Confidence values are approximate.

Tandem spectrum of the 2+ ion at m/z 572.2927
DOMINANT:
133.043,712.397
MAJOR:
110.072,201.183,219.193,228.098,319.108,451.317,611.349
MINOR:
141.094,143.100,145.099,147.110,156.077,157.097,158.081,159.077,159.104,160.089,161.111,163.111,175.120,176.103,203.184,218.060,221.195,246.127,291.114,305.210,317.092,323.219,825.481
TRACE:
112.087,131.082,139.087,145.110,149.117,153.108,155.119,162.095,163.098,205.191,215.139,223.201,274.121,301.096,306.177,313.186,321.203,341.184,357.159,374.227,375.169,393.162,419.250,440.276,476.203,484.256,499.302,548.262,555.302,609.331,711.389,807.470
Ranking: {"TGC(cam)LTC(cam)K(itraq8)": 0.98}
Modifications: carbamidomethylation on C3, carbamidomethylation on C6 and an iTRAQ 8-plex tag on K7
Monoisotopic mass: 1142.5731 Da
Share of listed intensity explained: 38%
Bonds covered: 5 of 6
Peaks accounted for: {"C(cam) immonium": 133.043, "y3": 712.397, "b3": 319.108, "y1": 451.317, "y2": 611.349, "y4": 825.481, "b2": 159.077, "a3": 291.114, "a2": 131.082, "internal C(cam)LT-H2O": 357.159, "internal C(cam)LT": 375.169, "b3-H2O": 301.096, "y5-H2O++": 484.256, "y4-H2O": 807.470}

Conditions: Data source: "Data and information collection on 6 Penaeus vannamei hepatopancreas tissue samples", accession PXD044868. The sample was prepared from Penaeus vannamei. The sample: material: hepatopancreas; treatment: white spot syndrome virus infection; time: 12 h post infection. The proteins had been digested by trypsin. The experiment used Q Exactive HF as its mass spectrometer.